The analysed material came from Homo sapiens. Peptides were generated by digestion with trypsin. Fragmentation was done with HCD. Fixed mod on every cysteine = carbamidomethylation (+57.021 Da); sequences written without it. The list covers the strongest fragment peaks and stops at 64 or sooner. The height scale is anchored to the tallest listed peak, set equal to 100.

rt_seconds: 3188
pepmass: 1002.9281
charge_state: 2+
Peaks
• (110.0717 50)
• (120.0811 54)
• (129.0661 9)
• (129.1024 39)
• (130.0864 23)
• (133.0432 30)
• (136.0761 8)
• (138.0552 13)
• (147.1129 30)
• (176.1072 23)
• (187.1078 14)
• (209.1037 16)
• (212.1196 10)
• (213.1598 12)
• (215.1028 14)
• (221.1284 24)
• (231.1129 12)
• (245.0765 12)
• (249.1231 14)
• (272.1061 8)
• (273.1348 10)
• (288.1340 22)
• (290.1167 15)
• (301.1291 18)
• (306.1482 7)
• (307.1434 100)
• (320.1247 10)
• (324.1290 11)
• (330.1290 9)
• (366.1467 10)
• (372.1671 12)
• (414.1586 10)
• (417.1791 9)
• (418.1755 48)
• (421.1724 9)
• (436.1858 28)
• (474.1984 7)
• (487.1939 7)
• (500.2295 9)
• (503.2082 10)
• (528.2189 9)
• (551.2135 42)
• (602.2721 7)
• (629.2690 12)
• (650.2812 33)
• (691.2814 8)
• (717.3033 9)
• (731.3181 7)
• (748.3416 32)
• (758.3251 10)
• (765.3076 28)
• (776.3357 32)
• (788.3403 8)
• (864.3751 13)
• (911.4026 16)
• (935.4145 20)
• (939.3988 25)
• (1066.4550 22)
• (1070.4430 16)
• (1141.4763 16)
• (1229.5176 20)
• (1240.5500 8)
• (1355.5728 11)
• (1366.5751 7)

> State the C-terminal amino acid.
Lysine (K)

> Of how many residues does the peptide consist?
Residue count: 17.

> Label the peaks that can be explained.
147.11 y1; 307.14 y2; 436.19 y3; 551.21 y4; 650.28 y5; 765.31 y6; 864.38 y7; 935.41 y8; 1066.46 y9; 1229.52 y10; 1366.58 y11; 249.12 b2; 306.15 b3; 776.34 b7; 939.40 b8; 1070.44 b9; 1141.48 b10; 1240.55 b11; 1355.57 b12; 129.10 y1-18; 130.09 y1-17; 290.12 y2-17; 418.18 y3-18; 231.11 b2-18; 288.13 b3-18; 758.33 b7-18; 221.13 a2; 748.34 a7; 911.40 a8; 187.11 int. VD-28; 209.10 int. AH; 215.10 int. VD; 245.08 int. DE; 273.13 int. HY-28; 301.13 int. HY; 320.12 int. GFD; 324.13 int. DAH; 330.13 int. DVD; 366.15 int. YMA; 372.17 int. AHY; 417.18 int. MAVD; 421.17 int. TGFD; 487.19 int. DAHY; 503.21 int. AHYM; 110.07 Imm-H; 120.08 Imm-F; 133.04 Imm-C(cam); 136.08 Imm-Y

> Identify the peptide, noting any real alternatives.
FTGFDAHYMAVDVDECK
Certainty: almost certain, 99%
Other contenders: nothing close